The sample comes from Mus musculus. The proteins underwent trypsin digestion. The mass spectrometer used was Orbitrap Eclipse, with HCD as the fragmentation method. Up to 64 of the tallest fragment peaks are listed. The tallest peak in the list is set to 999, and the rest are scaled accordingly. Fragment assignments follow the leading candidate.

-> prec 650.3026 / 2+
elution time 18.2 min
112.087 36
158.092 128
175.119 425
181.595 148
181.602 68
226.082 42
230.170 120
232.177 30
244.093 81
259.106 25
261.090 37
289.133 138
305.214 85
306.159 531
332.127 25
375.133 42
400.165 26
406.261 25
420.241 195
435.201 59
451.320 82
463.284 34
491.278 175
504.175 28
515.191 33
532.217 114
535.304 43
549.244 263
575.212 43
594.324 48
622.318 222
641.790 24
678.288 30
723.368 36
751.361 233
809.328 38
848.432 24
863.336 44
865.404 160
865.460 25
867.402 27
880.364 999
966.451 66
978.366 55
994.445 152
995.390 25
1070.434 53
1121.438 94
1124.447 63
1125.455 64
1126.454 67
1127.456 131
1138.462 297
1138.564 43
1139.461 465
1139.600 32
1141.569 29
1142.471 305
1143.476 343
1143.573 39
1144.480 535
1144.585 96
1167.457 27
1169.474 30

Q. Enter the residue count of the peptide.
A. It contains 8 residues.

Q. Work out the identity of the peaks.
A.
175.119 → y1+
306.159 → y2+
435.201 → y3+
549.244 → y4+
678.288 → y5+
809.328 → y6+
880.364 → y7+
420.241 → b1+
491.278 → b2+
622.318 → b3+
751.361 → b4+
865.404 → b5+
994.445 → b6+
158.092 → y1-NH3+
289.133 → y2-NH3+
532.217 → y4-NH3+
863.336 → y7-NH3+
463.284 → a2+
594.324 → a3+
723.368 → a4+
966.451 → a6+
641.790 → parent-NH3++
226.082 → int(EN-H2O)
244.093 → int(EN)
261.090 → int(ME)
332.127 → int(AME)
375.133 → int(MEN)
504.175 → int(MENE)
112.087 → R-NH3 immonium
305.214 → cleaved tag

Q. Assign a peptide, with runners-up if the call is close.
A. [TMTpro]-DAMENEMR
Conf.: firm